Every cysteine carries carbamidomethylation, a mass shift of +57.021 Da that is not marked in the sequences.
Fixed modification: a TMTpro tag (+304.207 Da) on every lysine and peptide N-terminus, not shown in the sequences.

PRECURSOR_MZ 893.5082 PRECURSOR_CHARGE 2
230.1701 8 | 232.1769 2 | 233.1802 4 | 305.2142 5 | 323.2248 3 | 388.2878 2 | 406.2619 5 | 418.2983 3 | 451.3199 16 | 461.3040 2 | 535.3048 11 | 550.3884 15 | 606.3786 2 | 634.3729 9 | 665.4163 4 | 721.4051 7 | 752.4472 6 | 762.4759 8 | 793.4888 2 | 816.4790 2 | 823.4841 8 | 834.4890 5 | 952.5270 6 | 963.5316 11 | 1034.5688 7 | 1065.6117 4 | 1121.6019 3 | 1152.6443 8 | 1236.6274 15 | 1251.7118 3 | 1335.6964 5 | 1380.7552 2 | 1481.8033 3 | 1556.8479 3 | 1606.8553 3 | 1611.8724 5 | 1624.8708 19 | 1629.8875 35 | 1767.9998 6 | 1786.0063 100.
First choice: TEVSLEASDVK (confidence 0.99)
Modifications: only the fixed ones
Molecular formula: C65[13C]14H134N14[15N]4O27
Monoisotopic mass: 1785.0017 Da
Precursor mass error: +0.1 ppm
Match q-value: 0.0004
Taxon: Python bivittatus
Measured neutral mass: 1785.002 Da
Peak labels: 305.2142 whole tag | 406.2619 b1+ | 451.3199 y1+ | 535.3048 b2+ | 550.3884 y2+ | 606.3786 a3+ | 634.3729 b3+ | 665.4163 y3+ | 721.4051 b4+ | 752.4472 y4+ | 816.4790 b5-H2O+ | 823.4841 y5+ | 834.4890 b5+ | 952.5270 y6+ | 963.5316 b6+ | 1034.5688 b7+ | 1065.6117 y7+ | 1121.6019 b8+ | 1152.6443 y8+ | 1236.6274 b9+ | 1251.7118 y9+ | 1335.6964 b10+ | 1380.7552 y10+ | 1786.0063 precursor+

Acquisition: Source organism: Python bivittatus. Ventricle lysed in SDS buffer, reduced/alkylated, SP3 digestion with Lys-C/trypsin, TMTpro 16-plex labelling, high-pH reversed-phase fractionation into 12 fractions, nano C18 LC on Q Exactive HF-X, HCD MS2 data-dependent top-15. Proteolysis: trypsin. Recorded on Q Exactive HF-X. Fragment m/z values are singly charged equivalents where a charge could be assigned, and as recorded otherwise.